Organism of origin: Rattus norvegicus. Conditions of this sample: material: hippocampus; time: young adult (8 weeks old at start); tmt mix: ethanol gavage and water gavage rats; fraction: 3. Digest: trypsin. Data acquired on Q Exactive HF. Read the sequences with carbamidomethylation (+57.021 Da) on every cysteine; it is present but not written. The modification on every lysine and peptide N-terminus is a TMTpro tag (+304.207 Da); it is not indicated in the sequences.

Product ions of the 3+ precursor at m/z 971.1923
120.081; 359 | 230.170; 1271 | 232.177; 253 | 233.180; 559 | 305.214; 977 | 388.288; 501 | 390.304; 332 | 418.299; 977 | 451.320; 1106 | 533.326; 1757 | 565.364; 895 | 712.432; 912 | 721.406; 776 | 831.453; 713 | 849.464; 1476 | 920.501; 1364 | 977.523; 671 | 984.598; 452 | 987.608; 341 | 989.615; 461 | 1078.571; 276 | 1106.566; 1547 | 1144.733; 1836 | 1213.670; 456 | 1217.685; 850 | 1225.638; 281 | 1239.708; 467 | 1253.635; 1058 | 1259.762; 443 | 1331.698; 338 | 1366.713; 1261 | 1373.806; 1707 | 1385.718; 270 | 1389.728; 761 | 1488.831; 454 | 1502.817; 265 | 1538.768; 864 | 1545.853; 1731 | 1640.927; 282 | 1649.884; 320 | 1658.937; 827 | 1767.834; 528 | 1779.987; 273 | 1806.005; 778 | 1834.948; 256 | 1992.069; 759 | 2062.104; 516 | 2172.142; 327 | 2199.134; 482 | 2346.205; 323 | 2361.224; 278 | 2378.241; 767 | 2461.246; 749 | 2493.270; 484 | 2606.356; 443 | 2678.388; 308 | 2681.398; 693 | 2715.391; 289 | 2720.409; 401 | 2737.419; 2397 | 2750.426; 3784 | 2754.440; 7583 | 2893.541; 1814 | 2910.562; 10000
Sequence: LDSTQAGEFLGDNDKFNK (99%)
Monoisotopic mass: 2910.5545 Da; Mass error: +0.2 ppm; Explained intensity: 42%; Residues whose order the peaks leave open: S3-T4
Peak identities:
mz,ion
451.320,y1 +K
565.364,y2 +N
712.432,y3 +F
1144.733,y4 +K
1259.762,y5 +D
1373.806,y6 +N
1488.831,y7 +D
1545.853,y8 +G
1658.937,y9 +L
1806.005,y10 +F
1992.069,y12 +GE
418.299,b1 +L
533.326,b2 +D
721.406,b4 +ST
849.464,b5 +Q
920.501,b6 +A
977.523,b7 +G
1106.566,b8 +E
1253.635,b9 +F
1366.713,b10 +L
1538.768,b12 +GD
1767.834,b14 +ND
2461.246,b17 +KFN
1640.927,y9-H2O
2361.224,y16-H2O
831.453,b5-H2O
390.304,a1
1078.571,a8
1225.638,a9
120.081,imm. F
305.214,cleaved tag